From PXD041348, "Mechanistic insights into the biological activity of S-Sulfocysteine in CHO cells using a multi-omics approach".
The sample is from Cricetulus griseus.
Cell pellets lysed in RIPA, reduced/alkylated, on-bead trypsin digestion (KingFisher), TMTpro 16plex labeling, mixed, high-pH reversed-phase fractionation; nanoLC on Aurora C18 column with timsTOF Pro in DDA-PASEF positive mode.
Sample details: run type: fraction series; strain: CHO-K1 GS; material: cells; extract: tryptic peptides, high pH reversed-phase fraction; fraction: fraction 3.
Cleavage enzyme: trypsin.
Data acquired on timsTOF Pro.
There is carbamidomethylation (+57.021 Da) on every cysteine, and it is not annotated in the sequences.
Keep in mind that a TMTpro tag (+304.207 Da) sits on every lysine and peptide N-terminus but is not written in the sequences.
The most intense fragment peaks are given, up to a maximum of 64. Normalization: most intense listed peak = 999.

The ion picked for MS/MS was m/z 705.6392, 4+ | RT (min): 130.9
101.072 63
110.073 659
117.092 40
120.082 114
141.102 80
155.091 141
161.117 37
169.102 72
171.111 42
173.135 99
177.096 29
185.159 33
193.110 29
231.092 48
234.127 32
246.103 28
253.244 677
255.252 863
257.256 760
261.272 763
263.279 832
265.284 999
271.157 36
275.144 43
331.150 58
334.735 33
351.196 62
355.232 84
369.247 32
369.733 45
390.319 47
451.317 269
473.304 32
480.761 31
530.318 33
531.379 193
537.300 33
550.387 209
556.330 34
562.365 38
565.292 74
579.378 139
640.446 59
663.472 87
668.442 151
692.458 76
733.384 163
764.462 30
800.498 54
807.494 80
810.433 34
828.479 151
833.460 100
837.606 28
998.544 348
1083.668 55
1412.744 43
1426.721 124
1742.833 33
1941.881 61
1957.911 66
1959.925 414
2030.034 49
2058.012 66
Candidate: EMPAVQLDTQHMGTDVVIVK
Est. probability: 90%
Alternative assignments: none in contention
Molecular formula: C111[13C]14H209N27[15N]4O37S2 | Theoretical neutral mass: 2818.5218 Da | Precursor mass error: +2.1 ppm | Intensity explained: 17% | Backbone bonds with an ion: 7 of 19 | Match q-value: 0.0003 | From protein: SPRY domain-containing protein 7 (Spryd7, G3HTD4) | Taxon: Cricetulus griseus | Neutral mass: 2818.528 Da | Order not fixed by the main ion series: E1-M2, P3-A4, V5-G13, T14-V16
Ions assigned: 101.07 immonium Q, 110.07 immonium H, 451.32 y1, 537.30 a2, 550.39 y2, 565.29 b2, 663.47 y3, 733.38 b4, 1742.83 b13, 1941.88 b15-NH3, 2058.01 b16